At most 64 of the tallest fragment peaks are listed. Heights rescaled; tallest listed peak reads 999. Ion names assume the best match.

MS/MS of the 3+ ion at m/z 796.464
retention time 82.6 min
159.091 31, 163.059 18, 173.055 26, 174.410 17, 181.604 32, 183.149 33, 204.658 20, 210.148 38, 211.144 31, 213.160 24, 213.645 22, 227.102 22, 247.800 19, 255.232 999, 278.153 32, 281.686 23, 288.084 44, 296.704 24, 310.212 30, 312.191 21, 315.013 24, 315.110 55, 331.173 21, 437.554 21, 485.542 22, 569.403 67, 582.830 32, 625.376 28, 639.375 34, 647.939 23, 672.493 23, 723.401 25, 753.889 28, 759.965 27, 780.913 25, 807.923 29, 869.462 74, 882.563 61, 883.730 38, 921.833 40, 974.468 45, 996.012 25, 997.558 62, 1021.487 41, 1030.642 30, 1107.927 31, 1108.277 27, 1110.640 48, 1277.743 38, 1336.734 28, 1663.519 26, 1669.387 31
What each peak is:
278.153: y2
869.462: y7
997.558: y8
1110.640: y9
582.830: b10²⁺
1277.743: b11
639.375: b11²⁺
759.965: b13²⁺
Ranked matches:
- (pyro)-QVLLRPC(cam)SKVIIKFLTVMMK: 90%
Modifications: cyclisation to pyroglutamate on the N-terminus and carbamidomethylation on C7
Cleavages seen: 5 of 19
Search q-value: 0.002
Order taken from the database: Q1-V10, F14-M18, M19-K20

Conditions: This one is from Drosophila melanogaster. Ovaries lysed in SDS, acetone precipitated, urea denatured, reduced, alkylated, trypsin digested; biotinylated peptides enriched on streptavidin beads and eluted with acetonitrile/TFA; label-free LC-MS/MS on Orbitrap Eclipse. Recorded for this sample: material: ovary; extract: streptavidin-enriched biotinylated peptides. Digestion: trypsin. How were the spectra acquired? On Orbitrap Eclipse, using HCD.